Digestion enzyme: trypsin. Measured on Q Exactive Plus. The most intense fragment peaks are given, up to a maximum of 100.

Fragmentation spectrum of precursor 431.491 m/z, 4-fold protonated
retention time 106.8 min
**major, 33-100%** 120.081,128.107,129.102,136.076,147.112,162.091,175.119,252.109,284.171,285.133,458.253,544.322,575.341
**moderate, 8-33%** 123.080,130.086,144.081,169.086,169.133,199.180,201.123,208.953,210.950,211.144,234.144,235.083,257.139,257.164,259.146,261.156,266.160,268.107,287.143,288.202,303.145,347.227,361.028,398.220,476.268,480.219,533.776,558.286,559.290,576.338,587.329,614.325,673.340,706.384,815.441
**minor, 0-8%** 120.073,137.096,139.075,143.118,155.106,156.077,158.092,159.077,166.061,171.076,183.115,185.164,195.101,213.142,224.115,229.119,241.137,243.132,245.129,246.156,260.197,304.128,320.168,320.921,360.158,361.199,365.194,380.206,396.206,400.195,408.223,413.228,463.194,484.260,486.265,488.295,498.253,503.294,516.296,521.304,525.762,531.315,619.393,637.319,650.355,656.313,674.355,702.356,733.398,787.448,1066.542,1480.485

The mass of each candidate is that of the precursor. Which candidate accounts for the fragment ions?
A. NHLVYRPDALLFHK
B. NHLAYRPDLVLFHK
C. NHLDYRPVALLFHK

Candidate C, NHLDYRPVALLFHK. In terms of matched b and y ions, the counts are 8 for A, 5 for B and 10 for C.

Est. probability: 99%
Matched peaks:
120.08,immonium F
252.11,b2
129.10,y1-H2O
284.17,y2
136.08,immonium Y
544.32,y4
147.11,y1
235.08,b2-NH3
266.16,y2-H2O
480.22,b4
130.09,y1-NH3
533.78,b9²⁺
398.22,internal LFH
463.19,b4-NH3
1066.54,b9
498.25,b8²⁺
400.20,b6²⁺
224.12,a2
365.19,b3
413.23,y3-H2O